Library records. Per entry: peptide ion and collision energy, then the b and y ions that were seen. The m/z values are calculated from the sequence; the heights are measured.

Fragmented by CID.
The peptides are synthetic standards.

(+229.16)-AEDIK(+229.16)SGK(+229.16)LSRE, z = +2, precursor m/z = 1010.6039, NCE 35
301.207 10 b1
391.194 10 y3
430.250 50 b2
504.278 20 y4
545.277 320 b3
658.361 40 b4
681.927 40 y8++
738.469 999 y9++
758.969 30 b8++
795.983 230 y10++
815.511 50 b9++
859.027 60 b10++
860.504 70 y11++
861.536 40 y5
918.557 90 y6
937.077 370 b11++
1015.619 30 b5
1102.651 30 b6
1159.672 10 b7
1362.847 50 y8
1475.931 210 y9
1516.930 20 b8
1590.958 50 y10
1630.014 20 b9
1717.046 10 b10
1720.000 20 y11

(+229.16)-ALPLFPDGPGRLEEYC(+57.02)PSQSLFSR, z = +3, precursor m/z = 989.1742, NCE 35
301.207 206 b1
409.219 33 y3
414.291 760 b2
511.344 54 b3
522.303 33 y4
609.336 65 y5
624.428 369 b4
675.890 65 b11++
732.432 33 b12++
737.394 33 y6
751.833 11 y12++
771.497 999 b5
796.954 228 b13++
808.375 11 y13++
824.426 43 y7
861.475 250 b14++
868.549 54 b6
886.425 119 y14++
914.936 65 y15++
921.479 391 y8
943.006 65 b15++
963.462 87 y16++
991.973 293 y17++
1023.022 130 b16++
1040.598 98 b8
1049.487 33 y18++
1081.510 195 y9
1098.013 250 y19++
1115.064 33 b18++
1171.547 119 y20++
1179.094 33 b19++
1194.672 11 b10
1222.609 43 b20++
1228.089 76 y21++
1244.573 445 y10
1276.616 803 y22++
1279.152 22 b21++
1333.158 326 y23++
1352.686 43 b22++
1373.615 358 y11
1396.202 109 b23++
1502.658 119 y12
1615.742 206 y13
1721.942 33 b14
1982.939 33 y17

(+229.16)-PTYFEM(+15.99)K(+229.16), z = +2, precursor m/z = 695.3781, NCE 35
376.276 490 y1
400.215 100 y4++
428.271 310 b2
523.311 400 y2
532.270 20 y6++
591.334 539 b3
652.354 370 y3
738.402 430 b4
799.422 460 y4
867.445 999 b5
962.485 270 y5
1014.480 220 b6
1063.533 140 y6

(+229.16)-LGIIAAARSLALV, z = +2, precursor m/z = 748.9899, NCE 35
231.170 20 y2
302.207 20 y3
343.254 60 b1
400.276 150 b2
400.753 20 y8++
415.292 10 y4
498.332 90 b8++
502.324 20 y5
513.360 280 b3
541.848 60 b9++
549.356 20 y11++
598.390 170 b10++
626.444 190 b4
633.908 529 b11++
658.425 110 y6
690.450 999 b12++
697.481 80 b5
729.462 90 y7
768.518 60 b6
800.499 50 y8
839.555 40 b7
871.536 160 y9
984.620 220 y10
995.656 30 b8
1082.688 20 b9
1097.704 80 y11
1154.726 230 y12
1195.772 30 b10
1266.810 40 b11

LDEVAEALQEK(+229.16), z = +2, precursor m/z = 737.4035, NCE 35
229.118 40 b2
358.161 60 b3
376.276 719 y1
457.229 100 b4
473.774 80 y6++
505.318 729 y2
509.293 30 y7++
528.266 90 b5
558.827 50 y8++
623.348 70 y9++
633.377 999 y3
657.309 230 b6
680.862 50 y10++
728.346 460 b7
746.461 599 y4
817.498 699 y5
841.430 490 b8
946.541 420 y6
969.489 270 b9
1017.578 599 y7
1098.531 350 b10
1116.646 60 y8
1245.689 100 y9

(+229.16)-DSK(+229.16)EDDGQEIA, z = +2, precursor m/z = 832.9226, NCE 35
345.197 90 b1
460.240 50 y4
517.262 420 y5
574.795 999 b6++
603.306 30 b7++
667.335 160 b8++
731.857 979 b9++
788.399 639 b10++
876.358 10 y8
918.530 30 b4
1033.557 90 b5
1148.583 100 b6
1233.616 20 y9
1320.648 110 y10
1333.664 10 b8

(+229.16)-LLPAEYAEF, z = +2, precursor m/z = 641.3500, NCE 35
295.129 229 y2
343.254 42 b1
366.166 146 y3
456.338 479 b2
529.229 250 y4
624.428 291 b4
658.272 42 y5
753.471 999 b5
826.362 208 y7
916.534 916 b6
939.446 21 y8
987.571 853 b7
1116.614 208 b8

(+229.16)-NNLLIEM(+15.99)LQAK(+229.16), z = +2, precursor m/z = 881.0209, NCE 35
376.276 333 y1
447.313 333 y2
458.256 333 b2
571.340 666 b3
575.371 333 y3
684.424 999 b4
688.456 333 y4
797.508 999 b5
835.491 333 y5
926.551 666 b6
964.534 666 y6
1077.618 666 y7
1190.702 333 y8

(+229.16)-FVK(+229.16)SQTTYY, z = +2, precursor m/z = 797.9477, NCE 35
345.145 40 y2
377.239 100 b1
460.802 50 b4++
476.307 90 b2
524.831 230 b5++
560.298 10 y7++
575.355 460 b6++
625.879 999 b7++
675.298 20 y5
707.411 769 b8++
762.330 30 y6
833.565 70 b3
920.597 20 b4
1048.656 70 b5
1119.588 130 y7
1149.703 50 b6
1218.657 110 y8
1250.751 30 b7

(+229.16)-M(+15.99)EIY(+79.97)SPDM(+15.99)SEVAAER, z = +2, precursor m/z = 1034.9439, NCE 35
304.162 20 y2
375.199 90 y3
377.206 70 b1
446.236 190 y4
506.248 180 b2
545.304 300 y5
560.751 10 y10++
619.332 190 b3
674.347 90 y6
761.379 180 y7
782.323 70 y13++
846.845 20 y14++
862.362 290 b4
908.414 999 y8
949.394 240 b5
1023.441 20 y9
1046.447 10 b6
1120.494 350 y10
1161.474 949 b7
1207.526 250 y11
1308.509 70 b8
1395.541 10 b9
1450.556 230 y12
1524.584 110 b10
1563.640 210 y13
1623.652 110 b11
1692.682 30 y14
1694.689 90 b12
1765.726 50 b13
1894.769 100 b14